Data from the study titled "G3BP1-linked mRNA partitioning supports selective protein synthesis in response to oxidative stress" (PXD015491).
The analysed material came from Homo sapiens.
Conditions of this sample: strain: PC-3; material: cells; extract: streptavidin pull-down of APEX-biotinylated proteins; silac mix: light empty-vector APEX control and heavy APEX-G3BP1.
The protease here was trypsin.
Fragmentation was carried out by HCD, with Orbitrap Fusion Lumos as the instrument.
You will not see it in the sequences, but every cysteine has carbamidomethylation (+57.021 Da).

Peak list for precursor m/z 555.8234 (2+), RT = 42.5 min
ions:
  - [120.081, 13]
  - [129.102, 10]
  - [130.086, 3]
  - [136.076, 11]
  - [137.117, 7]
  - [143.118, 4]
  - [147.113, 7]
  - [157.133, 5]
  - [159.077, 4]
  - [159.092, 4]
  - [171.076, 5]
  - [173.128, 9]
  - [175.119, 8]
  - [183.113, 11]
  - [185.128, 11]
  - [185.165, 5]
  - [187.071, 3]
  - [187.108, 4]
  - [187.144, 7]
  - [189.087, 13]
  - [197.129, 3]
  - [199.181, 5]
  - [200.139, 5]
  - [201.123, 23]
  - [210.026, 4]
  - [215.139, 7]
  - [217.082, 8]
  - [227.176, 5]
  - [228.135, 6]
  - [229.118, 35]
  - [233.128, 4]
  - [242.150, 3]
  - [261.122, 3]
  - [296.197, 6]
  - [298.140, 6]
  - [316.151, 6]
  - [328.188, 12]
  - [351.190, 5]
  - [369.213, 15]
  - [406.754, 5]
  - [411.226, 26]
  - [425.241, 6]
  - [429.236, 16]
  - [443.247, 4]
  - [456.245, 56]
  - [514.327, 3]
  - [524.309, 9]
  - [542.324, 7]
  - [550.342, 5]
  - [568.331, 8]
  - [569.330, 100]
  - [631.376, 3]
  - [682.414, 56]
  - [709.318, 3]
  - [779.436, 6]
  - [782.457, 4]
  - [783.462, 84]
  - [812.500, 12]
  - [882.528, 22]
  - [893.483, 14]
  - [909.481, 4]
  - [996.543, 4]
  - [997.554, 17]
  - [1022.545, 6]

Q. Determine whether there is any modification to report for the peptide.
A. Yes. Mods: a heavy SILAC label on R10.

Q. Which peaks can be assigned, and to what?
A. y(1) = 185.128, y(3) = 369.213, y(4) = 456.245, y(5) = 569.330, y(6) = 682.414, y(7) = 783.462, y(8) = 882.528, y(9) = 997.554, b(2) = 229.118, b(3) = 328.188, b(4) = 429.236, b(5) = 542.324, b(4)-H2O = 411.226, b(5)-H2O = 524.309, a(2) = 201.123, a(5) = 514.327, internal-TI-CO = 187.144, internal-TI-H2O = 197.129, internal-IL-CO = 199.181, internal-TI = 215.139, internal-IL = 227.176, internal-DVT-H2O = 298.140, internal-DVT = 316.151

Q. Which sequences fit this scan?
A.
1. LDVTILSPSR[+10.0083] (confidence 0.99)

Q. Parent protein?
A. Filamin-B (FLNB, O75369), residues 977 to 986.